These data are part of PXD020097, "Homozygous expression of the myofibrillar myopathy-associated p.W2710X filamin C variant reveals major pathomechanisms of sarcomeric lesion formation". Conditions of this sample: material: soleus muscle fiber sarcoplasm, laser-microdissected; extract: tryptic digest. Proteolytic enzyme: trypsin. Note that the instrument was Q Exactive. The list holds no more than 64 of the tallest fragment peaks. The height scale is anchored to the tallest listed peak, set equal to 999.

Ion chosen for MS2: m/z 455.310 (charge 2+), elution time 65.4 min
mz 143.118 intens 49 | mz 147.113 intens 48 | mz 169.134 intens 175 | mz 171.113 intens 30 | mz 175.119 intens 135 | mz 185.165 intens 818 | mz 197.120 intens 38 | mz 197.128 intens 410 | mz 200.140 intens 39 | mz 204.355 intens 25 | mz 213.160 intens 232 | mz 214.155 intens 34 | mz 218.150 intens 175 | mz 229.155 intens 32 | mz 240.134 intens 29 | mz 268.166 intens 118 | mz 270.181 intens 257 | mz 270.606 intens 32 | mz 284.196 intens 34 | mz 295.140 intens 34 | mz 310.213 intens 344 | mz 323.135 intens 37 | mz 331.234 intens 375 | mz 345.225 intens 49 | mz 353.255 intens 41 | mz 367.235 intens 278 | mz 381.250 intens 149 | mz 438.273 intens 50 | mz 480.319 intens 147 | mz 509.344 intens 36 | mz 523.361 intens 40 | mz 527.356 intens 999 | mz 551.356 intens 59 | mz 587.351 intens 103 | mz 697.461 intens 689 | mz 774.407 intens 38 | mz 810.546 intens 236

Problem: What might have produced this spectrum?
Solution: VLGIPVIAK - 99%

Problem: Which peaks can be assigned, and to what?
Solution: 143.118 int LG-CO | 147.113 y_1 | 169.134 int PV-CO | 171.113 int LG | 185.165 a_2 | 197.128 int PV | 200.140 y_2-H2O | 213.160 b_2 | 218.150 y_2 | 268.166 int GIP | 270.181 b_3 | 284.196 int LGI | 310.213 int IPV | 331.234 y_3 | 367.235 int GIPV | 381.250 int LGIP | 480.319 b_5 | 527.356 y_5 | 697.461 y_7 | 810.546 y_8

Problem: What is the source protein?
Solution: Titin (Ttn, A2ASS6), residues 26087 to 26095.

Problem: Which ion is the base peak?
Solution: The peak at m/z 527.356 is assigned to y_5, which represents the last 5 residues (PVIAK), charge 1+.

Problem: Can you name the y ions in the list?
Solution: y1, y2, y3, y5, y7 and y8.

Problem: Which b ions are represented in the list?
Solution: b2, b3 and b5.